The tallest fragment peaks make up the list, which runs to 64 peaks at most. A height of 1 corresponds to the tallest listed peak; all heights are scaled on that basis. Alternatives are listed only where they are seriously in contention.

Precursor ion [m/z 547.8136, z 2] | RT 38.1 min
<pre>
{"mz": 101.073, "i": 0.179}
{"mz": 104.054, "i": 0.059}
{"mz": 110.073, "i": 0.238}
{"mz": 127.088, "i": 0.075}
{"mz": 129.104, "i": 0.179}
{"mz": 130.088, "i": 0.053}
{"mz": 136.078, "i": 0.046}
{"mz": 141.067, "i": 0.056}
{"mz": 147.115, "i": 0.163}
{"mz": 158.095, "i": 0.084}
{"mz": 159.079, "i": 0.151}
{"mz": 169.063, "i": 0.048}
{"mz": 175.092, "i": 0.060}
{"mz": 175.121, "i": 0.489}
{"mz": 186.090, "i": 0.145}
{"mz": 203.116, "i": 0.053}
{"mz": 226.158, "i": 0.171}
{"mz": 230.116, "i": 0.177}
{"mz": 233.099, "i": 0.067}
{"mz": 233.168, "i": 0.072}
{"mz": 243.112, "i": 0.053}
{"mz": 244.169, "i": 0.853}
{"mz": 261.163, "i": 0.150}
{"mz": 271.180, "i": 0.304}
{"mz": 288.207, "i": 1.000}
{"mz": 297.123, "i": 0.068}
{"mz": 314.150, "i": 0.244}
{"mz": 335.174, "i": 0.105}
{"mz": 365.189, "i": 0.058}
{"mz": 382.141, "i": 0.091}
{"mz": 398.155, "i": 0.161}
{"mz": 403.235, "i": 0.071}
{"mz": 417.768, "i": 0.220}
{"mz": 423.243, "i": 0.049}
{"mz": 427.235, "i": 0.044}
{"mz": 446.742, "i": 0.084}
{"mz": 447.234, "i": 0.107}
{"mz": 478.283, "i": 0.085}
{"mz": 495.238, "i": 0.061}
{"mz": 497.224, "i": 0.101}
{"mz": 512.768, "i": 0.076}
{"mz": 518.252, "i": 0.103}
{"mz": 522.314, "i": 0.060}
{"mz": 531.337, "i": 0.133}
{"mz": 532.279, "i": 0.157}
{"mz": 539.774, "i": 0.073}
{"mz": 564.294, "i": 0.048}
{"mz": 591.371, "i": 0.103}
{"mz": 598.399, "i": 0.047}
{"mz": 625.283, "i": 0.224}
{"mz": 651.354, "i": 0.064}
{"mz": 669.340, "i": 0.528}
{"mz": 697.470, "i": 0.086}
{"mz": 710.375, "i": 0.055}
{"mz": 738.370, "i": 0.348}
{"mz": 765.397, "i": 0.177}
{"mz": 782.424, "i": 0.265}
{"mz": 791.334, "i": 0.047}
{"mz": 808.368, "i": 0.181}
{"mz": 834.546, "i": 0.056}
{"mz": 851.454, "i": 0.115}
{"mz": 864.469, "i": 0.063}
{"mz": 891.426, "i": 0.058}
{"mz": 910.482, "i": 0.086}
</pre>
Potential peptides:
* MEHVQIIPK: almost certain, 99%
PTMs: none | Chemical formula: C49H83N13O13S | Monoisotopic mass: 1093.5954 Da | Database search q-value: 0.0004 | From protein: Pyruvate kinase (pyk, A0AB35G0F5) | Position in protein: 213-221 | Taxon: Leuconostoc gelidum | Precursor neutral mass: 1093.613 Da | Order not shown by the fragments: M1-E2
Fragment ions:
y2: 244.169
b6: 738.370
immonium H: 110.073
b5: 625.283
y7++: 417.768
y1-H2O: 129.104
immonium Q: 101.073
y2-H2O: 226.158
y1: 147.115
b3: 398.155
b7: 851.454
b4: 497.224
y6: 697.470
int HVQI: 478.283
a2: 233.099
immonium M: 104.054
a6: 710.375
y1-NH3: 130.088
y5: 598.399

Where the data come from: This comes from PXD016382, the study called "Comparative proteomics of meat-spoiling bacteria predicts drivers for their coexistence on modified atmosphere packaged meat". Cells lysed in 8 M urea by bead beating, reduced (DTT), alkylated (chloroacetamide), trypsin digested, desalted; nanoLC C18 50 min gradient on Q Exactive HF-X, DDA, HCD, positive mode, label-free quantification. Conditions of this sample: material: bacterial cells; medium: meat simulation medium; time: exponential growth phase. Proteins were cut into peptides with trypsin. Fragment spectra were generated by HCD and measured on Q Exactive HF-X.